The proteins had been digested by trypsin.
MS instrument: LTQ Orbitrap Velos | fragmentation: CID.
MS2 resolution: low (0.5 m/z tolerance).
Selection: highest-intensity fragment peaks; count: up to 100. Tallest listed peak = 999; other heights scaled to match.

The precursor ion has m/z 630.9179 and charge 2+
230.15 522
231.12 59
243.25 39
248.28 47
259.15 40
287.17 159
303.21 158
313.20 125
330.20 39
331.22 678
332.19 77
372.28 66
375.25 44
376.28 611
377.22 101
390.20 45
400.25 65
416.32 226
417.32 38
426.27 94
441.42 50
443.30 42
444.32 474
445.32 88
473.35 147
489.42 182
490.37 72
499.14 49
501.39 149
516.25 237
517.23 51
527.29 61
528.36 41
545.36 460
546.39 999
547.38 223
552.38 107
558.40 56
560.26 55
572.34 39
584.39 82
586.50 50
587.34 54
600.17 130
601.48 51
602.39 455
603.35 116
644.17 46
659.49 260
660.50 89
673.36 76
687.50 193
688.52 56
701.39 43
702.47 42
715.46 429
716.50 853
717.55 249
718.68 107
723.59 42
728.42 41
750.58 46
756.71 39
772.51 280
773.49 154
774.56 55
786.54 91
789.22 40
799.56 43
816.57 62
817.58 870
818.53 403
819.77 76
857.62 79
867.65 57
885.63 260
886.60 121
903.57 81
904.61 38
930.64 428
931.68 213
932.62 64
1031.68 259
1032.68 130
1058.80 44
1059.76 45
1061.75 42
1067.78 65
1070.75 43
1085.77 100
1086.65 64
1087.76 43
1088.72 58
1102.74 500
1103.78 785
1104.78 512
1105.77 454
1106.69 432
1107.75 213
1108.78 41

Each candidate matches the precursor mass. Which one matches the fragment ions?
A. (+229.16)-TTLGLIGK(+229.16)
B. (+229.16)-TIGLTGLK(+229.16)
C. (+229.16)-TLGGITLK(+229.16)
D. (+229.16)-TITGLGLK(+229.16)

Option D.

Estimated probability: 99%
Peak identities:
  303.21 a1
  330.20 y4++
  331.22 b1
  376.28 y1
  377.22 y1 iso1
  416.32 a2
  426.27 b2-H2O
  444.32 b2
  445.32 b2 iso1
  489.42 y2
  490.37 y2 iso1
  527.29 b3-H2O
  545.36 b3
  546.39 y3
  547.38 y3 iso1
  584.39 b4-H2O
  602.39 b4
  603.35 b4 iso1
  659.49 y4
  660.50 y4 iso1
  687.50 a5
  715.46 b5
  716.50 y5
  717.55 y5 iso1
  772.51 b6
  773.49 b6 iso1
  799.56 y6-H2O
  817.58 y6
  818.53 y6 iso1
  857.62 a7
  867.65 b7-H2O
  885.63 b7
  886.60 b7 iso1
  930.64 y7
  931.68 y7 iso1